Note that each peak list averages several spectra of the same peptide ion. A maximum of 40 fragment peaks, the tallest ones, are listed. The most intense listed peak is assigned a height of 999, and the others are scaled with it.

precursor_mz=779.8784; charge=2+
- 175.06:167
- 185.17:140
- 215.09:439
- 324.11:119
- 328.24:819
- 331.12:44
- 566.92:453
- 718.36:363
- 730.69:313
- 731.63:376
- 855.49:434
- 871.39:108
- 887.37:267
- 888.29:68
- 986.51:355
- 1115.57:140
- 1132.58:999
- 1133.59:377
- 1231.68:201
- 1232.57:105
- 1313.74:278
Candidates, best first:
* VDLVGGYHDAGDNVK: 0.99
Modifications: none
Monoisotopic mass: 1557.7423 Da
Matched intensity: 75%
Bonds covered: 7 of 14
Residues whose order the peaks leave open: G5-Y7, D9-N13, V14-K15
Peak labels:
- 175.06:167 "?"
- 185.17:140 "?"
- 215.09:439 "b2"
- 324.11:119 "?"
- 328.24:819 "b3"
- 331.12:44 "?"
- 566.92:453 "y11 2+"
- 718.36:363 "y7"
- 730.69:313 "y14 2+"
- 731.63:376 "?"
- 855.49:434 "y8"
- 871.39:108 "?"
- 887.37:267 "?"
- 888.29:68 "?"
- 986.51:355 "?"
- 1115.57:140 "y11-NH3"
- 1132.58:999 "y11"
- 1133.59:377 "y11 iso1"
- 1231.68:201 "y12"
- 1232.57:105 "y12 iso1"
- 1313.74:278 "b13"

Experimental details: The sample under study is from Zea mays. MS2 fragmentation method: HCD. MS2 resolution: low (0.5 m/z tolerance).